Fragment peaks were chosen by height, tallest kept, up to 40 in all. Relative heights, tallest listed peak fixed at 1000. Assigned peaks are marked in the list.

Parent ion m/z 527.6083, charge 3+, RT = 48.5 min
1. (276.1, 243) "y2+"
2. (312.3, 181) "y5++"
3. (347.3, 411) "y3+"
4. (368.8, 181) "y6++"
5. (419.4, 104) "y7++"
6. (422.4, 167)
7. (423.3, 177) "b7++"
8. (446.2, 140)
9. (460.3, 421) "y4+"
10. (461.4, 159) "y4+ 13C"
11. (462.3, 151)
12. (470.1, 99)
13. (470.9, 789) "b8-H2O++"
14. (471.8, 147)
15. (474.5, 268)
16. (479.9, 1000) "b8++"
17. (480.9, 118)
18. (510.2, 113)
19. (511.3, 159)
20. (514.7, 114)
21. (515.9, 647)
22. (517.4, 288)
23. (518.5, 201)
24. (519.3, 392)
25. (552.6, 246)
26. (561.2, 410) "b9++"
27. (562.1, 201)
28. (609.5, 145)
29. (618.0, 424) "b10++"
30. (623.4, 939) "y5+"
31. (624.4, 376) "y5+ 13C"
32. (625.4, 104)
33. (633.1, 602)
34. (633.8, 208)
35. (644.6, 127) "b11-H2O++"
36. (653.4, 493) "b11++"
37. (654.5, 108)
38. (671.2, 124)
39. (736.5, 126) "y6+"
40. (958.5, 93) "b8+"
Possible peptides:
* WDKN[+0.9840]QATIYIATR	favoured
* WDKNQ[+0.9840]ATIYIATR	outside chance
Positional isomers that this scan does not fully resolve.
Precursor neutral mass: 1579.803 Da

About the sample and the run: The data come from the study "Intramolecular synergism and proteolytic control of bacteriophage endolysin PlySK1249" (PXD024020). The study covers Streptococcus agalactiae FSL S3-026 and Streptococcus dysgalactiae subsp. equisimilis SK1249. The study examines how the multidomain architecture of the Streptococcus dysgalactiae phage endolysin PlySK1249 (amidase, LysM binding and CHAP endopeptidase domains) contributes to lysis and how host cell wall proteases cleave it. LC-MS/MS was used for three purposes: peptidoglycan digests from the full enzyme and truncated constructs, gel bands of proteolysed endolysin, and size-exclusion fractions of a cell wall protein extract, to identify the proteases. The protein sample was treated with trypsin for digestion. Fragments were measured at unit resolution, so match them within 0.5 m/z.